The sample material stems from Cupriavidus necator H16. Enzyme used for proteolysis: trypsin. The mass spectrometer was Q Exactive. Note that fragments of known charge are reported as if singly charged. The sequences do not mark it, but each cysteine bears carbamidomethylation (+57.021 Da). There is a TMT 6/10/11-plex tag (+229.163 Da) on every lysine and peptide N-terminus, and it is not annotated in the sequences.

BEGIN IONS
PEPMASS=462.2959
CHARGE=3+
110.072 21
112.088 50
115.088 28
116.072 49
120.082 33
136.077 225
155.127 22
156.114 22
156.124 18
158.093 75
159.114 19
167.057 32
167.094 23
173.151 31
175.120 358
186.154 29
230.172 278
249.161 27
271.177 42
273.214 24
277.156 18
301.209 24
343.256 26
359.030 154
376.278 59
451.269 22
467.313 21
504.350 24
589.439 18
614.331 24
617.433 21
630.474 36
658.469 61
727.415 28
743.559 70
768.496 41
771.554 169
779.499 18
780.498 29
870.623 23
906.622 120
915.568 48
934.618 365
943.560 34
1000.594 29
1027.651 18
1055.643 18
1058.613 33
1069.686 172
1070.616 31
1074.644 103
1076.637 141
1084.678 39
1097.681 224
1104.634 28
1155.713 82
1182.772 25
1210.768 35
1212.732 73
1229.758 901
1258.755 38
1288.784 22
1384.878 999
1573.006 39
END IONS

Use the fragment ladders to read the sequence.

Converting the precursor at m/z 462.2959 (3+) to neutral mass gives 1383.866 Da.

Reading the y ions from the C-terminus, with water plus a proton (19.018) as the start:
y1 175.120: +156.102 = R
y3 451.269: +276.149 = a gap (could be L/I + Y, in either order)
y4 614.331: +163.062 = Y
y5 727.415: +113.084 = L/I
y6 1084.678: +357.263 = K(+229.16)
Intact peptide (MH+) less the final y ion: 300.20 = A with the terminal +229.16

b series from the N-terminal end, starting value H+ (1.007):
b1 301.209: +300.202 = A with the terminal +229.16
b2 658.469: +357.260 = K(+229.16)
b3 771.554: +113.085 = L/I
b4 934.618: +163.064 = Y
b5 1097.681: +163.063 = Y
b6 1210.768: +113.087 = L/I
How far from the last b ion to MH+ minus water? 156.09 = R

The matched sequence, AKLYYLR, has a theoretical mass of 1383.864 Da. The ladders do not distinguish L from I.

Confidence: near certain
Peak assignments:
ion	m/z
imm(R-NH3)	112.088
imm(Y)	136.077
y1-NH3	158.093
y1	175.120
whole tag	230.172
y2-NH3	271.177
a1	273.214
b1	301.209
y3	451.269
y4	614.331
a2	630.474
b2	658.469
y5	727.415
a3	743.559
b3	771.554
a4	906.622
b4	934.618
a5	1069.686
y6	1084.678
b5	1097.681
a6	1182.772
b6	1210.768
parent	1384.878